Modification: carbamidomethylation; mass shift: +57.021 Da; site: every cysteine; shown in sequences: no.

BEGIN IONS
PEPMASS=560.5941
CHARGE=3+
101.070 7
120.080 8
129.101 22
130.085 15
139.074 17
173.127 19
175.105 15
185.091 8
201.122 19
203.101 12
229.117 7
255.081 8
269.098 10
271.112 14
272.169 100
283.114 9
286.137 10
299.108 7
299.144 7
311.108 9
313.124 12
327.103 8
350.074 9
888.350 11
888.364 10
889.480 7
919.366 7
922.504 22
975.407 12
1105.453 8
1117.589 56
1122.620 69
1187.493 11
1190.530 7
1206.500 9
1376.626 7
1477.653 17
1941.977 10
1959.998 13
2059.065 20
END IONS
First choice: TTTWSKPTM(+15.99)QDDPR
Assignment confidence: good, 90%
Could also be: none
Modifications: oxidation on M9
Molecular formula: C70H110N20O26S
Calculated monoisotopic mass: 1678.7621 Da
Matched intensity: 30%
Cleavages seen: 5 of 13
Protein: E3 ubiquitin-protein ligase NEDD4 (Nedd4, P46935)
Location: 430-443
Organism: Mus musculus
Residues the ladder does not order: S5-K6, P7-D12, P13-R14
Peaks accounted for: 272.169 (y2), 975.407 (y8), 1190.530 (y10), 1376.626 (y11), 1477.653 (y12), 203.101 (b2), 185.091 (b2-H2O), 286.137 (b3-H2O), 175.105 (a2), 101.070 (imm Q)

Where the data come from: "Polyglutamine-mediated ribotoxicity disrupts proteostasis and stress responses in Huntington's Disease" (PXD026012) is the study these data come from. The study covers Homo sapiens and Mus musculus. The sample: method: HCD, Orbitrap MS/MS peak list (MaxQuant). For digestion, trypsin was used. Peaks come from MaxQuant's processed lists, in which most multiply charged fragments are given as 1+.